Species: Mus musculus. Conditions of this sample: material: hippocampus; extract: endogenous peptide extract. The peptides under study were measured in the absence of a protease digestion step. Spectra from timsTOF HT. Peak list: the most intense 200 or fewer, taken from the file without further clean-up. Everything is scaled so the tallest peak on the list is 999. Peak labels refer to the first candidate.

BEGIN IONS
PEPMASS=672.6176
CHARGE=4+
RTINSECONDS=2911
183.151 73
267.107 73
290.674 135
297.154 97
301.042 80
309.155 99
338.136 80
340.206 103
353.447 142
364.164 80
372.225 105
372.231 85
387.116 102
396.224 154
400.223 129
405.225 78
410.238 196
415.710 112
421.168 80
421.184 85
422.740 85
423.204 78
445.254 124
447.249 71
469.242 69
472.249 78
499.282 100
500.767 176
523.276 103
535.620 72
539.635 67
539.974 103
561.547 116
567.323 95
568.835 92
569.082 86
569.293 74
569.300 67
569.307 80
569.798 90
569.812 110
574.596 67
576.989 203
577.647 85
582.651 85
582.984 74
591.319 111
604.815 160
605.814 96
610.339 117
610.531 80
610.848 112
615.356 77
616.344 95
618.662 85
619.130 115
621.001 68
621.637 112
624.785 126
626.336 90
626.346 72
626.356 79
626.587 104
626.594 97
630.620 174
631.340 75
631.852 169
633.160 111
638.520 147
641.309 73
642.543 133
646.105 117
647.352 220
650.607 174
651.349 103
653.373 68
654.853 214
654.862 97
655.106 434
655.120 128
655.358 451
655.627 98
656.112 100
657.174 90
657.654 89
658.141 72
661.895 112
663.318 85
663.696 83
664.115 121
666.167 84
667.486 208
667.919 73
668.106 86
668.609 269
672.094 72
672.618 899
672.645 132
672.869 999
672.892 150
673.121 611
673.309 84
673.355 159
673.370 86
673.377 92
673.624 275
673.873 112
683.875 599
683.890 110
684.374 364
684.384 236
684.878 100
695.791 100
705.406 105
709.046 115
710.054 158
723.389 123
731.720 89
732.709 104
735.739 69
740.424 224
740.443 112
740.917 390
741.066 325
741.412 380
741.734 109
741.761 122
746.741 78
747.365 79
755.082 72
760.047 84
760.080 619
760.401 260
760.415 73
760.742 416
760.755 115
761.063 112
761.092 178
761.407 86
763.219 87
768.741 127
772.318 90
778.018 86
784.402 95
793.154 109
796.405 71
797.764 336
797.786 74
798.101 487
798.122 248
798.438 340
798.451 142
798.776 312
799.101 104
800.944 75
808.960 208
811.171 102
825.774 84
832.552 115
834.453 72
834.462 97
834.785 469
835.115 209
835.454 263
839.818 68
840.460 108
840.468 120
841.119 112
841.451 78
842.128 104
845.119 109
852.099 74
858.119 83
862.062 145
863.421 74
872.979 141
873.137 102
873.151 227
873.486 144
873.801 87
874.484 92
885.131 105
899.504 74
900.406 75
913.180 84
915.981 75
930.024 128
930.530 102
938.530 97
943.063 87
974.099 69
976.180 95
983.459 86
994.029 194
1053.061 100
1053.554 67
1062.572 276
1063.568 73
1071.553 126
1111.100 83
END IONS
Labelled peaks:
372.23 → y6++
610.34 → y10++
683.88 → y11++
740.42 → y12++
808.96 → y13++
539.64 → y13+++
872.98 → y14++
994.03 → y16++
1062.57 → y17++
1111.10 → y18++
741.07 → y18+++
760.08 → y19+++
797.76 → y20+++
840.46 → y21+++
654.85 → y22++++
297.15 → b3
410.24 → b4
415.71 → b8++
472.25 → b9++
1071.55 → b10
604.82 → b11++
499.28 → y4-NH3
668.11 → p-H2O++++
672.62 → p++++
396.22 → int PQLG
405.23 → int LGPH
421.18 → int GPHE
539.97 → y13+++ iso1
655.11 → y22++++ iso1
655.36 → y22++++ iso2
672.87 → p++++ iso1
673.12 → p++++ iso2
673.37 → p++++ iso3
684.37 → y11++ iso1
684.88 → y11++ iso2
760.42 → y19+++ iso1
760.76 → y19+++ iso2
761.09 → y19+++ iso3
798.10 → y20+++ iso1
798.44 → y20+++ iso2
798.78 → y20+++ iso3
873.49 → y14++ iso1
Possible peptides:
#1 APQLGPHELQHIFSFLEARDLLR | 99%
Mods: none
Calculated monoisotopic mass: 2686.4344 Da
Error: +2.6 ppm
Share of listed intensity explained: 37%
Backbone bonds with an ion: 14 of 22
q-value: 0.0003
Source protein: F-box and WD-40 domain protein 17 (Fbxw17, Q8CFE8)
Protein positions: 2-24
Species: Mus musculus
Measured neutral mass: 2686.441 Da